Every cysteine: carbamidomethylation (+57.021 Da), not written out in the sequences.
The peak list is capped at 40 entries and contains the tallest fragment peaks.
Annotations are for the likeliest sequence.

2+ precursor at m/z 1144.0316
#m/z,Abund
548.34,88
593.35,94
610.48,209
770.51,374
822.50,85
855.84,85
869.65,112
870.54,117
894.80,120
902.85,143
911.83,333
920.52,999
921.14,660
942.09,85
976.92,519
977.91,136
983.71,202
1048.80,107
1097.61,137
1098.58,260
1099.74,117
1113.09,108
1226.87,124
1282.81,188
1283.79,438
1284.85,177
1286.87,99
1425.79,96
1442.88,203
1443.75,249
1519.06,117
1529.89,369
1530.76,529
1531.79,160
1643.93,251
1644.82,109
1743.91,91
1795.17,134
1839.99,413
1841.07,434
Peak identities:
- 610.48: y(5)
- 770.51: y(6)
- 869.65: y(7)
- 983.71: y(8)
- 1097.61: y(9)
- 1282.81: y(11)
- 1442.88: y(12)
- 1529.89: y(13)
- 976.92: y(17)++
- 1425.79: y(12)-NH3
- 1286.87: b(12)-H2O
Interpretation: FSTLPVLSCGQNNVCNYASR
Certainty: 90%
Runners-up: n/a
Modifications: only the fixed ones | Elemental formula: C96H151N29O32S2 | Share of listed intensity explained: 27% | Cleavages seen: 9 of 19 | Neutral mass: 2286.049 Da | Residues whose order the peaks leave open: F1-T3, L4-L7, G10-Q11, N16-R20

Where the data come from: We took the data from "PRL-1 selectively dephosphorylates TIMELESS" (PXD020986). Species sampled: Drosophila melanogaster. Conditions of this sample: strain: S2; material: cells, immunoprecipitated gel band. Digestion protease: trypsin. Instrument: LTQ Orbitrap Elite, CID. Fragments were measured at unit resolution, so match them within 0.5 m/z.